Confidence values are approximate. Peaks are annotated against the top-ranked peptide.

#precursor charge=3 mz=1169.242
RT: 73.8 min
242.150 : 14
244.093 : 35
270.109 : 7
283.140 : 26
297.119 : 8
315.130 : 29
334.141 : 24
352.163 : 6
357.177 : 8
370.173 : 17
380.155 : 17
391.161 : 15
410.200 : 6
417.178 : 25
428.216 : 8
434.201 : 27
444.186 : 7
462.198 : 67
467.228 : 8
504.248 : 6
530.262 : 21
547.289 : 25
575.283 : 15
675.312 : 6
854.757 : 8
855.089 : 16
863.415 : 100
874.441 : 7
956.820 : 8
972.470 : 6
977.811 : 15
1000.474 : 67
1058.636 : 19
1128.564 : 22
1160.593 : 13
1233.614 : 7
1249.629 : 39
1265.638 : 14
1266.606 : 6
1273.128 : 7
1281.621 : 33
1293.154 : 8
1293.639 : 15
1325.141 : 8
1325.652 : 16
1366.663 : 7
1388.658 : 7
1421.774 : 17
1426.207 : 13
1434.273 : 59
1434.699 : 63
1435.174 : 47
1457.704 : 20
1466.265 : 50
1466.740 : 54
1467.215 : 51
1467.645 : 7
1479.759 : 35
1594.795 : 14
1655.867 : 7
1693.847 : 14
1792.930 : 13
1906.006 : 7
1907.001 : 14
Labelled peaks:
863.415  y7
1000.474  y8
1128.564  y9
1265.638  y10
1366.663  y11
1479.759  y12
1594.795  y13
1693.847  y14
1792.930  y15
1906.006  y16
1281.621  y22++
1325.141  y23++
334.141  b3
391.161  b4
462.198  b5
575.283  b6
1249.629  y22-CH4SO++
1273.128  y22-NH3++
1293.154  y23-CH4SO++
1457.704  y26-NH3++
444.186  b5-H2O
1467.645  b15-H2O
434.201  a5
547.289  a6
242.150  int. GAI
244.093  int. ADG
283.140  int. PGQ
315.130  int. ADGA
357.177  int. DGAI
370.173  int. PGQS
410.200  int. QSPP
1325.652  y23++ isotope
1907.001  y16 isotope
Plausible peptides:
* FADGAIPGQSPPEAM[Oxidation]DIVVDLTHKHPWNAGYR (confidence 0.99)
Mods: oxidation on M15
Calculated monoisotopic mass: 3504.6885 Da
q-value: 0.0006
Protein's organism: Dreissena polymorpha

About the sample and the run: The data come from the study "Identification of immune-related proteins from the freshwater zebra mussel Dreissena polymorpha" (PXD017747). Organism: Dreissena polymorpha. Protease: trypsin. Acquisition was done on Q Exactive HF.